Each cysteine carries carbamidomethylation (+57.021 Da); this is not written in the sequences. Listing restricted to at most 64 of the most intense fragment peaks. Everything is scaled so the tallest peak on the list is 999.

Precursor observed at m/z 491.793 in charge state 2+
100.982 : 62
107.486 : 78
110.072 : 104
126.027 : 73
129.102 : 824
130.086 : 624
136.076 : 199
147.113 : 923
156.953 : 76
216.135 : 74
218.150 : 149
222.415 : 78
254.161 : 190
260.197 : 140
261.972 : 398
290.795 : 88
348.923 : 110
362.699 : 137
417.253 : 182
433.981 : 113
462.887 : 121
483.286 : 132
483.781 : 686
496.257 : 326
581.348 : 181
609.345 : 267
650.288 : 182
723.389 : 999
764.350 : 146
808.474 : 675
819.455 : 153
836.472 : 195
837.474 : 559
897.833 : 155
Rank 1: RPNQLNLK - 99%
Modified residues: none; Intensity explained: 53%; Backbone bonds with an ion: 4 of 7; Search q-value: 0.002; Protein's organism: Drosophila melanogaster; Neutral mass: 981.571 Da
Labelled peaks: 723.389 b6; 147.113 y1; 129.102 y1-H2O; 808.474 a7; 130.086 y1-NH3; 609.345 b5; 836.472 b7; 254.161 b2; 581.348 a5; 260.197 y2

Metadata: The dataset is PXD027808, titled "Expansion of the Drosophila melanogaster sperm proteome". The biological material was derived from Drosophila melanogaster. Experimental condition: strain: w1118; material: sperm from seminal vesicles; time: 7 days old; medium: cornmeal medium. The sample was digested using trypsin. Which instrument? Q Exactive.